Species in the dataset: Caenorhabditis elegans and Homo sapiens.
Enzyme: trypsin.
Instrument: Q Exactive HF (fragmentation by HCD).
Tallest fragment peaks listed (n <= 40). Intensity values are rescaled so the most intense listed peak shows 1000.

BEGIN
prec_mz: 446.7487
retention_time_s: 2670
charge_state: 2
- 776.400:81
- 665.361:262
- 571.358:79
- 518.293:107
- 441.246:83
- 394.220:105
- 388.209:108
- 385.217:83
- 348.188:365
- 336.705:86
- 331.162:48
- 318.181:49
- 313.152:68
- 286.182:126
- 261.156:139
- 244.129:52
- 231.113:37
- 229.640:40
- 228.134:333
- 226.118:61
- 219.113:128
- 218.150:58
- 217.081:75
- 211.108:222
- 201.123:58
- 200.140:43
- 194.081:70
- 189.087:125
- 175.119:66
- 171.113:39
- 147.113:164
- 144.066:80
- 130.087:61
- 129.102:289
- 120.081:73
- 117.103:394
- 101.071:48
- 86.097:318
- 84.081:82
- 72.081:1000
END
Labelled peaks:
- y1 +K, 147.11
- y2 +N, 261.16
- y3 +S, 348.19
- y5 +AV, 518.29
- y6 +F, 665.36
- b2 +VQ, 228.13
- y1-H2O, 129.10
- y1-NH3, 130.09
- y2-NH3, 244.13
- y3-NH3, 331.16
- y7-NH3, 776.40
- y7-H2O++, 388.21
- b2-NH3, 211.11
- a2, 200.14
- AV internal, 171.11
- FA internal, 219.11
- FAV internal, 318.18
- imm V, 72.08
- imm K-NH3, 84.08
- imm Q, 101.07
- imm F, 120.08
Interpretation: VQFAVSNK
Certainty: firm, 99%
Next best: nothing close
Chemical formula: C40H65N11O12 | Calculated mass: 891.4814 Da | Backbone bonds with an ion: 5 of 7 | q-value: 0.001 | Source protein: Protein disulfide-isomerase (pdi-3, G5ED07) | Residues: 286-293 | Protein's organism: Caenorhabditis elegans | Precursor neutral mass: 891.483 Da | Order not fixed by the main ion series: V1-Q2, A4-V5